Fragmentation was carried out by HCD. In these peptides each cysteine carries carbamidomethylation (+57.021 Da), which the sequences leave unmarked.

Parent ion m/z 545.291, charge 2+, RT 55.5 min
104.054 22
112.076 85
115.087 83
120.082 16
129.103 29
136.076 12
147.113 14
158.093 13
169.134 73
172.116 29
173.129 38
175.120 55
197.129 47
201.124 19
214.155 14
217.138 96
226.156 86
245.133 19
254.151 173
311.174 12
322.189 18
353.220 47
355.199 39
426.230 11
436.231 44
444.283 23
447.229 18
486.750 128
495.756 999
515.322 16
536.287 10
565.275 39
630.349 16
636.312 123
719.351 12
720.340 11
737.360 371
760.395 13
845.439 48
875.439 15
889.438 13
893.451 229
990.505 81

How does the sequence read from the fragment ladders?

Precursor m/z = 545.291, charge = 2+, neutral mass = 1088.567 Da.

The y-ion series, read from the C-terminus, with a start of 19.018 (water plus a proton):
y1 175.120: +156.102 = R
y2 322.189: +147.069 = F
y3 436.231: +114.042 = N
y4 565.275: +129.044 = E
y5 636.312: +71.037 = A
y6 737.360: +101.048 = T
Last y -> MH+ (whole peptide): 352.21 = an unread stretch

From these steps alone: [352.21 Da]TAENFR.

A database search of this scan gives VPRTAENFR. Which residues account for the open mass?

352.21: VPR, 352.222 by calculation
The peptide's calculated mass is 1088.573 Da.

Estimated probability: 90%
What each peak is: 175.120 (y1), 322.189 (y2), 436.231 (y3), 565.275 (y4), 636.312 (y5), 737.360 (y6), 495.756 (y8^2), 197.129 (b2), 158.093 (y1-NH3), 719.351 (y6-H2O), 720.340 (y6-NH3), 169.134 (a2), 536.287 (parent-H2O^2), 120.082 (Imm-F)